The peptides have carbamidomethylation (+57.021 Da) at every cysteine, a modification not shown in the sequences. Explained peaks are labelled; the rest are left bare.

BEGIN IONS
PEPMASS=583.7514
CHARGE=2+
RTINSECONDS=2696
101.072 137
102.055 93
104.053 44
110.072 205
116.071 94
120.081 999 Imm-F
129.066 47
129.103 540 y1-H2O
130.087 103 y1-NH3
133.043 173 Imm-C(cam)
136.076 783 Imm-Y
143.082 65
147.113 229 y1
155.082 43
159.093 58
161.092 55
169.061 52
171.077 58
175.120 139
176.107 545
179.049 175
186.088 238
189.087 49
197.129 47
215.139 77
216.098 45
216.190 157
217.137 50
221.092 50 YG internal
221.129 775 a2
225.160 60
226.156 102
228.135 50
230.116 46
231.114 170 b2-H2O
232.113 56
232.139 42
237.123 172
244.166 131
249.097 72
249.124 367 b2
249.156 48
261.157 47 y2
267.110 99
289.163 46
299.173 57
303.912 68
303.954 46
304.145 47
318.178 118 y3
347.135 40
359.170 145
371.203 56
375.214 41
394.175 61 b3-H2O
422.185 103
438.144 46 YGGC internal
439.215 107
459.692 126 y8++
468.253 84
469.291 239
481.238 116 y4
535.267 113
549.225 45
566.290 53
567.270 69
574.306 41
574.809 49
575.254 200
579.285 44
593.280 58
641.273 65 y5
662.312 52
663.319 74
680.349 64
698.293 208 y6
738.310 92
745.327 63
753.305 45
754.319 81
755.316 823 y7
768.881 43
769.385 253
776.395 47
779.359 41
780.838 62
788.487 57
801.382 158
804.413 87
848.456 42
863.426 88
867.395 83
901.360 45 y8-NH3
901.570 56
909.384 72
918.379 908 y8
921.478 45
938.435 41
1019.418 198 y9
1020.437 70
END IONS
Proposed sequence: FTYGGCYGNK (secure, 99%)
Modified residues: only the fixed ones | Elemental formula: C52H71N13O16S | Intensity explained: 50% | Cleavages seen: 9 of 9 | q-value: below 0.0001 | From protein: Kunitz-type protease inhibitor 1 (Spint1, Q9R097) | Position in protein: 397-406 | Protein's organism: Mus musculus | Observed mass: 1165.488 Da | Order not shown by the fragments: none

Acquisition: Sample: Mus musculus. Sample details: genotype: wild type; health: healthy. Proteins were subjected to digestion with trypsin. Mass spectrometer: Q Exactive HF-X. Fragmentation method: HCD.